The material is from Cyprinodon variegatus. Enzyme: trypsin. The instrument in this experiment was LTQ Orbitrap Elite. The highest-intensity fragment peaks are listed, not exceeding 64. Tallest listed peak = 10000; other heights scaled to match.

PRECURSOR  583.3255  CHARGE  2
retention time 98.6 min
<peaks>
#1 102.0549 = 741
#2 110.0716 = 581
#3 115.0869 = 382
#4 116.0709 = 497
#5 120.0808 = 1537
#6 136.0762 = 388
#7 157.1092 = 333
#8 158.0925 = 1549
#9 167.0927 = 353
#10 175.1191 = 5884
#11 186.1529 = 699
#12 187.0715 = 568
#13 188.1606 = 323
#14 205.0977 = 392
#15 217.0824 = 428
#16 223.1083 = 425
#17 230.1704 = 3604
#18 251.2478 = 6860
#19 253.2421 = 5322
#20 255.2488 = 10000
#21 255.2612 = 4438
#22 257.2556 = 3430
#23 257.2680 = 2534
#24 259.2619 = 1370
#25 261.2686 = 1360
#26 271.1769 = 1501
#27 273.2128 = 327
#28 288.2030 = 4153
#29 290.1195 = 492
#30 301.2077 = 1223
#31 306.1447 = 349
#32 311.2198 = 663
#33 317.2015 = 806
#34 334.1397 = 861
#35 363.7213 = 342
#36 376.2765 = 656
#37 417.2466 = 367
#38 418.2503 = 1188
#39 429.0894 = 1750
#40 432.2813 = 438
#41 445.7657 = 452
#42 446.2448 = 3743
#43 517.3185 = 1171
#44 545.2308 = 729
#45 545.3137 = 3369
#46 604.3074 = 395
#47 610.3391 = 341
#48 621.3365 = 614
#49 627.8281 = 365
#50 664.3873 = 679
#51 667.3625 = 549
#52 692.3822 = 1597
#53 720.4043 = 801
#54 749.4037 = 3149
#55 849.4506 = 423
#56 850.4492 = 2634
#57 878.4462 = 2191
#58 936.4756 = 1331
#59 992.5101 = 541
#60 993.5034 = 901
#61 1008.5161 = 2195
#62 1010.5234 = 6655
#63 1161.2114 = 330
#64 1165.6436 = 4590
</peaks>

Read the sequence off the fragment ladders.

Precursor neutral mass is 1164.636 Da (m/z 583.3255, charge state 2+).

y-ion ladder, read starting at the C-terminus, from H2O plus a proton (19.018):
y1 175.1191: +156.1013 = R
y2 288.2030: +113.0839 = L/I
y3 417.2466: +129.0436 = E
y5 621.3365: +204.0899 = possibly F + G
y6 720.4043: +99.0678 = V
y7 849.4506: +129.0463 = E
What remains between the final y ion and the whole peptide (MH+)? 316.19 = S with the terminal +229.16

From a start of one proton (1.007), the b ions read from the N-terminal end:
b1 317.2015: +316.1942 = S with the terminal +229.16
b2 446.2448: +129.0433 = E
b3 545.3137: +99.0689 = V
b4 692.3822: +147.0685 = F
b5 749.4037: +57.0215 = G
b6 878.4462: +129.0425 = E
From: last b ion; to: whole peptide (MH+ - H2O); difference: 269.19 = possibly L/I + R

The peptide [TMT6plex]-SEVFGELR is the match, with a theoretical mass of 1164.634 Da. The masses do not tell L from I, so that choice is not read from the ladders.

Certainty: 99%
Ions assigned: 102.0549 -> imm(E), 120.0808 -> imm(F), 157.1092 -> y(1)-H2O, 158.0925 -> y(1)-NH3, 175.1191 -> y(1), 230.1704 -> tag ion, 271.1769 -> y(2)-NH3, 288.2030 -> y(2), 317.2015 -> b(1), 334.1397 -> internal FGE, 417.2466 -> y(3), 418.2503 -> a(2), 446.2448 -> b(2), 517.3185 -> a(3), 545.3137 -> b(3), 604.3074 -> y(5)-NH3, 621.3365 -> y(5), 664.3873 -> a(4), 692.3822 -> b(4), 720.4043 -> y(6), 749.4037 -> b(5), 849.4506 -> y(7), 850.4492 -> a(6), 878.4462 -> b(6), 1165.6436 -> parent